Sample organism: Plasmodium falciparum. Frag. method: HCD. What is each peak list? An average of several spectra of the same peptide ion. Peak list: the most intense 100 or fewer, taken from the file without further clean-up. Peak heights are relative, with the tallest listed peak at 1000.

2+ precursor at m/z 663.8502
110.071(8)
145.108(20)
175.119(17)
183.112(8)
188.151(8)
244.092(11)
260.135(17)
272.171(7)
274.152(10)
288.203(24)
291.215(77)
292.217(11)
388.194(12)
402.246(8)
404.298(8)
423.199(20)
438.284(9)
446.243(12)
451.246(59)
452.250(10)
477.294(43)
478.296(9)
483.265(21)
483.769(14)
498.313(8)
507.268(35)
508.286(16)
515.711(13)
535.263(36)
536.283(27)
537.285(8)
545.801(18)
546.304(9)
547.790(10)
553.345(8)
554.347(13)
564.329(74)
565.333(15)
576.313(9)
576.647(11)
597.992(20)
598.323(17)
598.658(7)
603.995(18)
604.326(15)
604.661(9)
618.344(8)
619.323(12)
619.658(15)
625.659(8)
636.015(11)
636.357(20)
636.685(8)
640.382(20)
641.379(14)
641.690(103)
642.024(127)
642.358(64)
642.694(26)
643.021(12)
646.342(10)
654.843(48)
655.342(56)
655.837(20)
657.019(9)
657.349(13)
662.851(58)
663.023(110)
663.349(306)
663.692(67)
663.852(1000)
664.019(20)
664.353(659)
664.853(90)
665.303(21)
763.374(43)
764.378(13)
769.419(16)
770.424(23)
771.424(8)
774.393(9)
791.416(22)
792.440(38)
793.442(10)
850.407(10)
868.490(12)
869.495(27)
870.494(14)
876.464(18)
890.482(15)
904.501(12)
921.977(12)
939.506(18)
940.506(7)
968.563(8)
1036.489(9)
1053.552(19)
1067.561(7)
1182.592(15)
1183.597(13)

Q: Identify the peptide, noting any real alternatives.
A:
  [+144.1021]-DYIQGEWK[+144.1021] | 99%

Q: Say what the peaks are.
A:
663.852,parent++
664.353,parent++ isotope
664.853,parent++ 2nd isotope
291.215,y1
655.342,parent-NH3++
654.843,parent-H2O++
477.294,y2
536.283,b3
791.416,y5
145.108,intact tag
655.837,parent-NH3++ isotope
423.199,b2
260.135,b1
508.286,a3
904.501,y6
292.217,y1 isotope
850.407,b6
478.296,y2 isotope
1036.489,b7
774.393,y5-NH3
537.285,b3 isotope
1067.561,y7

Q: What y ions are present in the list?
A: y1, y2, y5, y6 and y7.